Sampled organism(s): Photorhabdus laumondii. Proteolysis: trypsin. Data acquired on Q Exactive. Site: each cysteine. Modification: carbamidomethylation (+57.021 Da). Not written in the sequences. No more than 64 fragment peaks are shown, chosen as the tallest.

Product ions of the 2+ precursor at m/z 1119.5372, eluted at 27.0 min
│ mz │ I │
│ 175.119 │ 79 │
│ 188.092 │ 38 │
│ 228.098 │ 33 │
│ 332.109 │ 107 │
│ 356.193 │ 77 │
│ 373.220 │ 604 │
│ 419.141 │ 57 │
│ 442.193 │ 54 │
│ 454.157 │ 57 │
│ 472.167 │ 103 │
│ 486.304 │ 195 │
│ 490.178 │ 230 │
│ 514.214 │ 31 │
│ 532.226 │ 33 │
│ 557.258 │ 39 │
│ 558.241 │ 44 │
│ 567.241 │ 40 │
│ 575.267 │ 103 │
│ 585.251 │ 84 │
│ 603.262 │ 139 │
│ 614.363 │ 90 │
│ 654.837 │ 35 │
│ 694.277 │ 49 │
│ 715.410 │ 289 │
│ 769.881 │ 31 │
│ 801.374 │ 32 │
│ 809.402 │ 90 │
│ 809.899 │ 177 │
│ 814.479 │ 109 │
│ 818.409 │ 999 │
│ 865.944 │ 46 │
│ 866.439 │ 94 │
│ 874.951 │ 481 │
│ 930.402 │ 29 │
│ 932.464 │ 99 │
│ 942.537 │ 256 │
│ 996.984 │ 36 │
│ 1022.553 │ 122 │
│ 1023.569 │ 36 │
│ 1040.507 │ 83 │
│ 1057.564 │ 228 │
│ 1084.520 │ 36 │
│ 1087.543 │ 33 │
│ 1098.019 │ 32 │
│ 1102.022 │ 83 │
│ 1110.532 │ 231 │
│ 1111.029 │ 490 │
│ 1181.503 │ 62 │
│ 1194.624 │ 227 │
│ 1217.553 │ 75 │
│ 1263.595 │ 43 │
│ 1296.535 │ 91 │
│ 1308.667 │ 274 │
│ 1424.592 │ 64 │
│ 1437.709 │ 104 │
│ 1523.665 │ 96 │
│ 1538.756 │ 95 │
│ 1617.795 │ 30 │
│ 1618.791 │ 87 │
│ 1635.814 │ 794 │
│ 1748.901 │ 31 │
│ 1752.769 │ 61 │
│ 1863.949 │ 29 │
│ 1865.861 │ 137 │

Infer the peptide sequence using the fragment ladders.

For precursor m/z 1119.5372 and charge 2+: neutral mass 2237.060 Da.

y-ion series, C-terminus onward, starting at 19.018 (water plus a proton):
y1 175.119: +156.101 = R
y3 373.220: +198.101 = a gap that may be P + T (this step gives no order)
y4 486.304: +113.084 = L/I
y5 614.363: +128.059 = Q
y6 715.410: +101.047 = T
y7 814.479: +99.069 = V
y8 942.537: +128.058 = Q
y9 1057.564: +115.027 = D
y10 1194.624: +137.060 = H
y11 1308.667: +114.043 = N
y12 1437.709: +129.042 = E
y13 1538.756: +101.047 = T
y14 1635.814: +97.058 = P
y15 1748.901: +113.087 = L/I
From the final y ion to the whole peptide (MH+): 489.17 = an open gap

From the N-terminus, the b series, with one proton (1.007) as its origin:
b? 490.178: +489.171 = an open gap
b? 603.262: +113.084 = L/I
b? 930.402: +327.140 = an open gap
b? 1181.503: +251.101 = a gap that may be H + N (this step gives no order)
b? 1296.535: +115.032 = D
b? 1424.592: +128.057 = Q
b? 1523.665: +99.073 = V
b? 1752.769: +229.104 = a gap that may be Q + T (this step gives no order)
b? 1865.861: +113.092 = L/I
From the last b ion to the whole peptide (MH+, less water): 354.20 = an open gap

The steps fix [489.171]LPTENHDQVTQL[198.101]R, where a mass stands for residues that they leave open. I and L are not distinguished.

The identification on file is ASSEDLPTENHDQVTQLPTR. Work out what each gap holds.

The gap of 489.171 is ASSED, calculated 489.171.
The gap of 198.101 is PT, calculated 198.100.
Peptide mass: 2237.056 Da (calculated).

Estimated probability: 0.99
What each peak is: {"y14^2+": 818.409, "y14": 1635.814, "y3": 373.220, "precursor-17^2+": 1111.029, "y15^2+": 874.951, "y6": 715.410, "y11": 1308.667, "y8": 942.537, "precursor-18^2+": 1110.532, "b5": 490.178, "y9": 1057.564, "y10": 1194.624, "y4": 486.304, "y14-17^2+": 809.899, "b6": 603.262, "b17": 1865.861, "y7": 814.479, "SED internal": 332.109, "y12": 1437.709, "a6": 575.267, "b5-18": 472.167, "y16^2+": 932.464, "b14": 1523.665, "y13": 1538.756, "y15-17^2+": 866.439, "b12": 1296.535, "y5": 614.363, "y14-18^2+": 809.402, "y14-17": 1618.791, "b6-18": 585.251, "y18^2+": 1040.507, "y1": 175.119, "y3-17": 356.193, "b13": 1424.592, "b11": 1181.503, "b16": 1752.769, "SSED internal": 419.141, "PTEN internal": 442.193, "PTENHD internal": 694.277, "y15-18^2+": 865.944, "y17^2+": 996.984, "y11^2+": 654.837, "b3-18": 228.098, "y13^2+": 769.881, "y15": 1748.901, "y14-18": 1617.795, "b9": 930.402}